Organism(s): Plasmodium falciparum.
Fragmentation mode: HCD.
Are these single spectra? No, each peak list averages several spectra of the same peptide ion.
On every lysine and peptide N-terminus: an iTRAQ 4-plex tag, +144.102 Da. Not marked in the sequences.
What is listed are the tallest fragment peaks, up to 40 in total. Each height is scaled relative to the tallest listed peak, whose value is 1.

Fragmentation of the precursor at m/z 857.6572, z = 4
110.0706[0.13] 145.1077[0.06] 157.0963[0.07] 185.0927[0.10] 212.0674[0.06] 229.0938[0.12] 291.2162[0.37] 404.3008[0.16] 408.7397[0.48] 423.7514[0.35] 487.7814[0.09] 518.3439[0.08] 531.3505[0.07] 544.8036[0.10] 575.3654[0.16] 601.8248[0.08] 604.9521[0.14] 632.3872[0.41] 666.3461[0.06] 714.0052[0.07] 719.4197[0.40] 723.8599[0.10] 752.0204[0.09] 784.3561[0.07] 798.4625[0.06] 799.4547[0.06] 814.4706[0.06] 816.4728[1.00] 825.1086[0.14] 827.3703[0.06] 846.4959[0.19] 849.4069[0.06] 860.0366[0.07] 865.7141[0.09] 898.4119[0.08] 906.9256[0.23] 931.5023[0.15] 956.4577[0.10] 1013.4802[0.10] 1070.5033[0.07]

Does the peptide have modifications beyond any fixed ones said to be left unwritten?
No, none to report.

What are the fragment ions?
m/z 110.0706: imm(H)
m/z 145.1077: tag ion
m/z 157.0963: internal PS-CO
m/z 185.0927: internal PS
m/z 229.0938: internal NN
m/z 291.2162: y(1)
m/z 404.3008: y(2)
m/z 408.7397: y(7)^2+
m/z 423.7514: b(5)^2+
m/z 487.7814: b(6)^2+
m/z 518.3439: y(3)
m/z 531.3505: b(2)
m/z 544.8036: b(7)^2+
m/z 575.3654: y(4)
m/z 601.8248: b(8)^2+
m/z 604.9521: b(13)^3+
m/z 632.3872: y(5)
m/z 666.3461: b(9)^2+
m/z 714.0052: b(16)^3+
m/z 719.4197: y(6)
m/z 723.8599: b(10)^2+
m/z 752.0204: b(17)^3+
m/z 798.4625: y(7)-H2O
m/z 799.4547: y(7)-H2O M+1
m/z 816.4728: y(7)
m/z 846.4959: b(5)
m/z 849.4069: b(12)^2+
m/z 898.4119: b(13)-NH3^2+
m/z 906.9256: b(13)^2+
m/z 931.5023: y(8)
m/z 956.4577: b(14)^2+
m/z 1013.4802: b(15)^2+
m/z 1070.5033: b(16)^2+

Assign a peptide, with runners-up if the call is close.
NKLSDQNNEDNHDVNNNNEDPSGGNLK
Confidence in the match: firm, 99%

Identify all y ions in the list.
y1, y2, y3, y4, y5, y6, y7 and y8.

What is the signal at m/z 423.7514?
The ion b(5)^2+ accounts for m/z 423.7514: the first 5 residues (NKLSD), charge 2+.

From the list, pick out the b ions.
b2, b5, b6, b7, b8, b9, b10, b12, b13, b14, b15, b16 and b17.